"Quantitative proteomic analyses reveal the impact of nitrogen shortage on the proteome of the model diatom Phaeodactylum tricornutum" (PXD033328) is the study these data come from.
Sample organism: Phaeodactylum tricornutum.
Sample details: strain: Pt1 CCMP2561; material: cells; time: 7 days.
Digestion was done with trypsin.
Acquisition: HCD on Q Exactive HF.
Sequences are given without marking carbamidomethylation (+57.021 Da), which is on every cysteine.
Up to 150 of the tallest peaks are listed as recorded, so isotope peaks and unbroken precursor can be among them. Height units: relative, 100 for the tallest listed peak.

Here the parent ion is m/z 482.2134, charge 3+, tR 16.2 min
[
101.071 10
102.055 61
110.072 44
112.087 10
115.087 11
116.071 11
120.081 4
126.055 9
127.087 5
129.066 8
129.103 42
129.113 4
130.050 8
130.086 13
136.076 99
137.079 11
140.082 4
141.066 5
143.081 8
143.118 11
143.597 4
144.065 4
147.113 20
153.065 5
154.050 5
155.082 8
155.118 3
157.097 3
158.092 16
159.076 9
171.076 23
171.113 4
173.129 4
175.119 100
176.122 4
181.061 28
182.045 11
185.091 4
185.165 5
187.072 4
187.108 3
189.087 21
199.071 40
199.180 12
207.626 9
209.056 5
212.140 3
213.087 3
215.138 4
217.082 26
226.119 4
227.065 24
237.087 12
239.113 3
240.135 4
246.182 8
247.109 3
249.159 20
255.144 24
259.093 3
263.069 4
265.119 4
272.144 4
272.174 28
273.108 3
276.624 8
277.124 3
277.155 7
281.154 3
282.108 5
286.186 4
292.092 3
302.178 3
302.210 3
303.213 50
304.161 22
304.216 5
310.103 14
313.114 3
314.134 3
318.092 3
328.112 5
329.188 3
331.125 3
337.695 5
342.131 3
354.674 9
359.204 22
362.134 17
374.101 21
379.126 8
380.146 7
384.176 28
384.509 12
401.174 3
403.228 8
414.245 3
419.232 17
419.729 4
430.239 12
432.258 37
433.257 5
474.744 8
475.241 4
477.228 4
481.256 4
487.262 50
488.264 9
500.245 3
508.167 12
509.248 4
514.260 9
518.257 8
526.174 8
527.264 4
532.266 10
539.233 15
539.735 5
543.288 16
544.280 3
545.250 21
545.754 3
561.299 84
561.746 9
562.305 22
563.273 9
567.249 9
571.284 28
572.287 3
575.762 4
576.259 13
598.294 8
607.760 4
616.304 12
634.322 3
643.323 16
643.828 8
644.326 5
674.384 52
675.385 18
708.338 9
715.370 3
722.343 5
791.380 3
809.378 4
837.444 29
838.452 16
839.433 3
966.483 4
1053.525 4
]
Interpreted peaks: 175.12 y1, 303.21 y2, 432.26 y3, 561.30 y4, 281.15 y4++, 674.38 y5, 337.70 y5++, 837.44 y6, 419.23 y6++, 966.48 y7, 1053.53 y8, 527.26 y8++, 158.09 y1-NH3, 286.19 y2-NH3, 143.60 y2-NH3++, 414.25 y3-H2O, 207.63 y3-H2O++, 543.29 y4-H2O, 544.28 y4-NH3, 272.14 y4-H2O++, 474.74 y7-H2O++, 518.26 y8-H2O++, 227.07 b2-H2O, 328.11 b3-CH4SO, 374.10 b3-H2O, 102.06 a1, 217.08 a2, 249.16 internal-YL-CO, 259.09 internal-EE, 263.07 internal-DM[Oxidation], 277.16 internal-YL, 362.13 internal-SEY-H2O, 380.15 internal-SEY, 112.09 immonium R-NH3, 129.11 immonium R, 136.08 immonium Y, 137.08 immonium Y 13C, 176.12 y1 13C, 304.22 y2 13C, 433.26 y3 13C, 562.31 y4 13C, 675.39 y5 13C, 838.45 y6 13C
First choice: EDM[Oxidation]SEYLEEKR
Conf.: confident
Formula: C59H93N15O25S
Error: -0.3 ppm
Bond coverage: 8 of 10
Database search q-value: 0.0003
Protein match: Heat shock protein 90 (Q5DK78)
Location: 157-167
Protein's organism: Phaeodactylum tricornutum
Precursor neutral mass: 1443.618 Da
Order taken from the database: E1-M3